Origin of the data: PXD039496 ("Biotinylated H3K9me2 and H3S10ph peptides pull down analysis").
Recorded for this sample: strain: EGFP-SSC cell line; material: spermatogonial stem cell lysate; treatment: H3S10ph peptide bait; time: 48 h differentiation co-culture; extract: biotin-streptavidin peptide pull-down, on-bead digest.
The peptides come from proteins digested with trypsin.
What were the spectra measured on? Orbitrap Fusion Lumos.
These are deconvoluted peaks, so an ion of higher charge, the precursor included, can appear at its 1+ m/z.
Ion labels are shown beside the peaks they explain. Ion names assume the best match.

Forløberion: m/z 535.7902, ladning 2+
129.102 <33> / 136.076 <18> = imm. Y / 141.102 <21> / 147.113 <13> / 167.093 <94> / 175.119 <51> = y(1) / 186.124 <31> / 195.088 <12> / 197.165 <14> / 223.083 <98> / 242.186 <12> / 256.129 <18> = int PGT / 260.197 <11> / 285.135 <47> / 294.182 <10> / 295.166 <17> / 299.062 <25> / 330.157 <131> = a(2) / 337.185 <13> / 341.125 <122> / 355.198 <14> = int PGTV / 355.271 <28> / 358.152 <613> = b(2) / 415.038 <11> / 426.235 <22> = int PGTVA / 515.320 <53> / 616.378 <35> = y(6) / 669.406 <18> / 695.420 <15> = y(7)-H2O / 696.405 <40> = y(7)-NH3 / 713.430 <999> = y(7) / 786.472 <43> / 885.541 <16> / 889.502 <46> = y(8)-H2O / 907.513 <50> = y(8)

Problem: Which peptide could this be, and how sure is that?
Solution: {"YH(cam)PGTVALR": "90%"}